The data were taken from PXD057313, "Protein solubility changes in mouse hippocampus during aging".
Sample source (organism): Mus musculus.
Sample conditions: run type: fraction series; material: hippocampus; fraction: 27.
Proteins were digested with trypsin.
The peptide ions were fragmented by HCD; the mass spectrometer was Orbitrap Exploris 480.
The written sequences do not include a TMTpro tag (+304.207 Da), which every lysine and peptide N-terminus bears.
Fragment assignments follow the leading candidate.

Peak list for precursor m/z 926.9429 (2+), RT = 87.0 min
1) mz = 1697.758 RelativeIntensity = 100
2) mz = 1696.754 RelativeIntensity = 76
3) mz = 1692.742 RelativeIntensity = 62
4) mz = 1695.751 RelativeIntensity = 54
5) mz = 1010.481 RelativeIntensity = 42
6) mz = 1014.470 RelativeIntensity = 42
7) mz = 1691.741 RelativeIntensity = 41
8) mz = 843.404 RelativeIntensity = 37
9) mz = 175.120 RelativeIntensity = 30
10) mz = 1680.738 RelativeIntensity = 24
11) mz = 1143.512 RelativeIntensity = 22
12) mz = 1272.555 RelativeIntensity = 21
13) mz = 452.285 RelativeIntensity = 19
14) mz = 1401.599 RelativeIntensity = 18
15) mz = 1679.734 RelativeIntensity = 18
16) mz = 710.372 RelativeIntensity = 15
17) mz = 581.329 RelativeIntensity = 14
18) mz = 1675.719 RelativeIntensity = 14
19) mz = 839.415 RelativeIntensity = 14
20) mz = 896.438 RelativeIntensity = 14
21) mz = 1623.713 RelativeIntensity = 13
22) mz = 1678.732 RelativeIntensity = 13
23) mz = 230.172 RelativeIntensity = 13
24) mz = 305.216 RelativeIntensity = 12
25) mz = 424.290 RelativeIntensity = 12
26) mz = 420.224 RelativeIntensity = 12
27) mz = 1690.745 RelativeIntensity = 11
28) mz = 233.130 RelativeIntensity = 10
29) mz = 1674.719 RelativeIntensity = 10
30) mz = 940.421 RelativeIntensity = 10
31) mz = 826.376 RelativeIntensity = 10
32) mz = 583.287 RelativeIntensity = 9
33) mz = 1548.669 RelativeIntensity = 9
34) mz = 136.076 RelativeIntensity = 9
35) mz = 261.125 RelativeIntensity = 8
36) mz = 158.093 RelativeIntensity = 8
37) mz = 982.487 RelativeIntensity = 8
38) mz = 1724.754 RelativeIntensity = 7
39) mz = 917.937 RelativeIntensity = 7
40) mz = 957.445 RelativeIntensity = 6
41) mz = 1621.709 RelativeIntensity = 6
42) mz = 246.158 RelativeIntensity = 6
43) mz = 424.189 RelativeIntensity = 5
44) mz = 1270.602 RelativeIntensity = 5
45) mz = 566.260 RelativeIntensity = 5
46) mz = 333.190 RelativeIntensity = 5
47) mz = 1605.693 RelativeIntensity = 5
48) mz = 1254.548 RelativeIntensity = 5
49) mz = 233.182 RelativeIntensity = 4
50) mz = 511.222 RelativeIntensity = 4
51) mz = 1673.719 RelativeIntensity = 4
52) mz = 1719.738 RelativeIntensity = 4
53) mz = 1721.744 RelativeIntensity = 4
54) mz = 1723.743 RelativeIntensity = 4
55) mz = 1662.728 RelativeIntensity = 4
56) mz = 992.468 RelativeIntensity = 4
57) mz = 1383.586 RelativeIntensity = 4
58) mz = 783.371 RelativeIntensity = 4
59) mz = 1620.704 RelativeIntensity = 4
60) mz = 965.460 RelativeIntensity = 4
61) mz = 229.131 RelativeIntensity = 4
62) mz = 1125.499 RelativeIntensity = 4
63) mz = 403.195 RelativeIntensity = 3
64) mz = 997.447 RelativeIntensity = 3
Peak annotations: Y immonium 136.076, y1-NH3 158.093, y1 175.120, y2-NH3 229.131, PY-CO internal 233.130, y2 246.158, PY internal 261.125, intact tag 305.216, y3 333.190, y4-NH3 403.195, y4 420.224, PYY internal 424.189, a1 424.290, b1 452.285, PYYS internal 511.222, y5-NH3 566.260, b2 581.329, y5 583.287, b3 710.372, y7-NH3 826.376, b4 839.415, y7 843.404, b5 896.438, prec-H2O 2+ 917.937, y8-NH3 940.421, y8 957.445, a6 982.487, b6-H2O 992.468, y9-NH3 997.447, b6 1010.481, y9 1014.470, y10-H2O 1125.499, y10 1143.512, y11-H2O 1254.548, b8 1270.602, y11 1272.555, y12-H2O 1383.586, y12 1401.599
Peptide call: FEEEGNPYYSSAR (0.99)
Theoretical neutral mass: 1851.8600 Da | Intensity explained: 47% | Cleavages seen: 11 of 12 | Organism: Mus musculus | Precursor neutral mass: 1851.871 Da